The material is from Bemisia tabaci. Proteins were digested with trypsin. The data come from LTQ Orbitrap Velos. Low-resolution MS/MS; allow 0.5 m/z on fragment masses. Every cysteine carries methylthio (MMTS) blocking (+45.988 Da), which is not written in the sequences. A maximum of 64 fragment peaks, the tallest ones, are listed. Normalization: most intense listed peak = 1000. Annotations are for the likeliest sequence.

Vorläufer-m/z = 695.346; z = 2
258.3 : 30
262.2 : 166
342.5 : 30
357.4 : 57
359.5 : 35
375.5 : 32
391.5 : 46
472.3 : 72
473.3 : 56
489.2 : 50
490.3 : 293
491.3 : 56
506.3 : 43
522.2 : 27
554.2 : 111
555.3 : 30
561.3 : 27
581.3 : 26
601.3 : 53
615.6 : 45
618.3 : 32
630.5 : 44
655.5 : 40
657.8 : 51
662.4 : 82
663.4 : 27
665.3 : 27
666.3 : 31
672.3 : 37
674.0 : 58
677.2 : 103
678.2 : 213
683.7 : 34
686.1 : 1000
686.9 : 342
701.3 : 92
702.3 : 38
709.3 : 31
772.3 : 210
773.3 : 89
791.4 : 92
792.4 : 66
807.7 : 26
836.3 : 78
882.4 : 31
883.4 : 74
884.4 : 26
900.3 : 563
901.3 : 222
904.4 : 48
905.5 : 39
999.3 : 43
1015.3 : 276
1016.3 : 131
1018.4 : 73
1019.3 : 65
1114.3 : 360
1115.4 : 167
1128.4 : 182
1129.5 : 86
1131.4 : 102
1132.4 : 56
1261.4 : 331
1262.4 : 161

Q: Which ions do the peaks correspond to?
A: 262.2 y2; 554.2 y4; 701.3 y5; 772.3 y6; 900.3 y7; 1015.3 y8; 1114.3 y9; 1261.4 y10; 490.3 b4; 618.3 b5; 836.3 b7; 999.3 b8; 1128.4 b9; 882.4 y7-H2O; 883.4 y7-NH3; 472.3 b4-H2O; 601.3 b5-NH3; 672.3 b6-NH3; 686.1 p-H2O 2+; 491.3 b4 iso1; 555.3 y4 iso1; 702.3 y5 iso1; 773.3 y6 iso1; 884.4 y7-NH3 iso1; 901.3 y7 iso1; 1016.3 y8 iso1; 1115.4 y9 iso1; 1129.5 b9 iso1; 1262.4 y10 iso1

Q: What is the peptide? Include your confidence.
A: KFVDQAFYESR, probability 99%

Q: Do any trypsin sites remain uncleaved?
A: The number of missed sites is 1: after K1.

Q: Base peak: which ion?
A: You are looking at p-H2O 2+ at m/z 686.1, which corresponds to the whole peptide after loss of water.

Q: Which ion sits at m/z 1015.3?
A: m/z 1015.3 is labelled y8, which refers to the last 8 residues (DQAFYESR), charge 1+.

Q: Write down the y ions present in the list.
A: y2, y4, y5, y6, y7, y8, y9 and y10.